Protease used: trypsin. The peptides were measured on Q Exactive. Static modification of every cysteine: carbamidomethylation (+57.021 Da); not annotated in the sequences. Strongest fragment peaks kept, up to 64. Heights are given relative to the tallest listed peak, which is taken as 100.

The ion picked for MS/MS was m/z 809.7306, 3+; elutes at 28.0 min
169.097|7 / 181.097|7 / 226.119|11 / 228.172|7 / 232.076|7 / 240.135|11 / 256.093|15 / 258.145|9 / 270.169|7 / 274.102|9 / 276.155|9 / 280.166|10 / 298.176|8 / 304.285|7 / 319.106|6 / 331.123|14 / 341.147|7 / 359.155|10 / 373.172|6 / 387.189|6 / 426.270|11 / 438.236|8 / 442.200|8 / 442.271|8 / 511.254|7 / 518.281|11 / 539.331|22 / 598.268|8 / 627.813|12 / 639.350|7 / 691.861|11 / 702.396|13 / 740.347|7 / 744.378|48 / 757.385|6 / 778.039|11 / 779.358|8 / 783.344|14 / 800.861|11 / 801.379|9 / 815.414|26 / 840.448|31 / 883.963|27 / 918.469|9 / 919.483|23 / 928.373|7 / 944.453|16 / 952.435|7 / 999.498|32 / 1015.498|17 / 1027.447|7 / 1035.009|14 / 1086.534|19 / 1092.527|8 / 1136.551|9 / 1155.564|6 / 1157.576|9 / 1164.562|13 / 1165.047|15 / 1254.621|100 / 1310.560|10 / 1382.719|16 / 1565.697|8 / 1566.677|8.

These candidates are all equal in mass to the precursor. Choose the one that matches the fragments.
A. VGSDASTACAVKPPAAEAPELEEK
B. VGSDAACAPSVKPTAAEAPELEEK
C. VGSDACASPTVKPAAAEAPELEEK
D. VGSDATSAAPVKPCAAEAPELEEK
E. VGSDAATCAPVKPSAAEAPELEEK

C, which is VGSDACASPTVKPAAAEAPELEEK. Matched b and y ions: 12 for A, 13 for B, 20 for C, 12 for D and 15 for E.

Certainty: high
Matched peaks:
- 169.10: internal PA
- 226.12: b3-H2O
- 228.17: internal VK
- 232.08: internal AC
- 240.14: internal PAA
- 256.09: internal SDA-H2O
- 258.15: y2-H2O
- 274.10: internal SDA
- 276.16: y2
- 280.17: internal PTV-H2O
- 298.18: internal PTV
- 319.11: internal CAS
- 331.12: internal GSDA
- 341.15: b4-H2O
- 359.16: b4
- 387.19: y3-H2O
- 426.27: internal PTVK
- 511.25: internal PAAAEA
- 518.28: y4
- 598.27: internal PELEE
- 627.81: y12++
- 691.86: y13++
- 744.38: y6
- 815.41: y7
- 840.45: y16++
- 883.96: y17++
- 919.48: y18++
- 928.37: b10-H2O
- 944.45: y8
- 999.50: y19++
- 1015.50: y9
- 1027.45: b11-H2O
- 1035.01: y20++
- 1086.53: y10
- 1092.53: y21++
- 1157.58: y11
- 1164.56: y23++
- 1254.62: y12
- 1382.72: y13